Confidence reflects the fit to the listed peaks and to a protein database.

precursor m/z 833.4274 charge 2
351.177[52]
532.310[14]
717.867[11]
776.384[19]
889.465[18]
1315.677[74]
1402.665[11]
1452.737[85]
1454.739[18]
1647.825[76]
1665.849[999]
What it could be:
1. VNHPSEILEDGQTVK (90%)
Modified residues: none
Formula: C71H116N20O26
Intensity explained: 93%
Bond coverage: 5 of 14
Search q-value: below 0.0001
Protein match: Small ribosomal subunit protein bS1 (D1631_12990, A0A3M7L991)
Residues: 259-273
Taxon: Chryseobacterium nematophagum
Order not shown by the fragments: V1-N2, P4-I7, E9-D10, G11-K15
Matched peaks:
  351.177 b3
  532.310 y5
  717.867 y13-H2O++
  776.384 y7
  889.465 y8
  1315.677 y12
  1402.665 b13-H2O
  1452.737 y13
  1665.849 prec

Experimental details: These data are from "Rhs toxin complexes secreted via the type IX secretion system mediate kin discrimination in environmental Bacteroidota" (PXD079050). The biological material was derived from Chryseobacterium nematophagum. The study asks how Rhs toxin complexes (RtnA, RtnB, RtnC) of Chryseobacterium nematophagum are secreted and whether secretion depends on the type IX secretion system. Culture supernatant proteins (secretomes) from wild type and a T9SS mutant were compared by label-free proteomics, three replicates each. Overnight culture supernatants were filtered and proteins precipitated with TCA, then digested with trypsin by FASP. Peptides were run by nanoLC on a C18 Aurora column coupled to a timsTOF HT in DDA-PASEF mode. Sample details: material: culture supernatant (secreted proteins); genotype: wild type; time: overnight culture; extract: TCA precipitation. Proteolysis was carried out with trypsin. Instrument for these spectra: timsTOF HT.